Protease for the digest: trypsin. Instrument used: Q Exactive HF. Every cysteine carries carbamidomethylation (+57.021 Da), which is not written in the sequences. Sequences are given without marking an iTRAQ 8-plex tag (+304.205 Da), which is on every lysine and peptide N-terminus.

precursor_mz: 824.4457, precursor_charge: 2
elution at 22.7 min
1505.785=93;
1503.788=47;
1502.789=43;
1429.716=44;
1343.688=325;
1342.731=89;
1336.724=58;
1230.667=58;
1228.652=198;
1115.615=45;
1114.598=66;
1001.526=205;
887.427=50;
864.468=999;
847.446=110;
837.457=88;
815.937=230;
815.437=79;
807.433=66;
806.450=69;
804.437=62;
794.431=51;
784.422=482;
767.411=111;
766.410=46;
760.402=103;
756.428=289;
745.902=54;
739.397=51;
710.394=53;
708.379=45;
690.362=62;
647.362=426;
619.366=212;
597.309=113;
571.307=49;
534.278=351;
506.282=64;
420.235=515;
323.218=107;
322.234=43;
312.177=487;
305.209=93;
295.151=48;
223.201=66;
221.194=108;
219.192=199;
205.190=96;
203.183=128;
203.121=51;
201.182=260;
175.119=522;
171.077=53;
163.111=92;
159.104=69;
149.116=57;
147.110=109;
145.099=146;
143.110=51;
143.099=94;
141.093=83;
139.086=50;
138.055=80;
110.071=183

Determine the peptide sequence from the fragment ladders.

The neutral mass calculated from the precursor m/z 824.4457 and charge 2+ is 1646.877 Da.

From a start of water plus a proton (19.018), the y ions read from the C-terminal end:
y1 175.119: +156.101 = R
y2 312.177: +137.058 = H
y ion 597.309: +285.132 = a gap that may be E + R, or V + W (this step gives no order)
y ion 710.394: +113.085 = L/I
y ion 767.411: +57.017 = G
y ion 864.468: +97.057 = P
y ion 1001.526: +137.058 = H
y ion 1114.598: +113.072 = L/I
y ion 1228.652: +114.054 = N
The last y ion falls 419.23 short of MH+, which corresponds to D with the terminal +304.21

Reading from the N-terminal end, the b series starts at a proton (1.007):
b1 420.235: +419.228 = D with the terminal +304.21
b2 534.278: +114.043 = N
b3 647.362: +113.084 = L/I
b4 784.422: +137.060 = H
b ion 1336.724: +552.302 = a gap, left open
MH+ less water exceeds the last b ion by 293.15, corresponding to a gap that may be H + R (this step gives no order)

The steps fix DNLHPGL<285.132>HR, where a mass stands for residues that they leave open. Mass does not tell L from I, so L stands for either.

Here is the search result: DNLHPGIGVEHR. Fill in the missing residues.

GVE accounts for the 285.132 gap (calc. 285.132).
The peptide's calculated mass is 1646.880 Da.

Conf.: 0.99
Fragment matches: 175.119 y_1; 312.177 y_2; 597.309 y_5; 710.394 y_6; 767.411 y_7; 864.468 y_8; 1001.526 y_9; 1114.598 y_10; 1228.652 y_11; 420.235 b_1; 534.278 b_2; 647.362 b_3; 784.422 b_4; 1336.724 b_10; 295.151 y_2-NH3; 847.446 y_8-NH3; 766.410 b_4-H2O; 506.282 a_2; 619.366 a_3; 756.428 a_4; 815.437 prec-H2O++; 815.937 prec-NH3++; 110.071 immonium H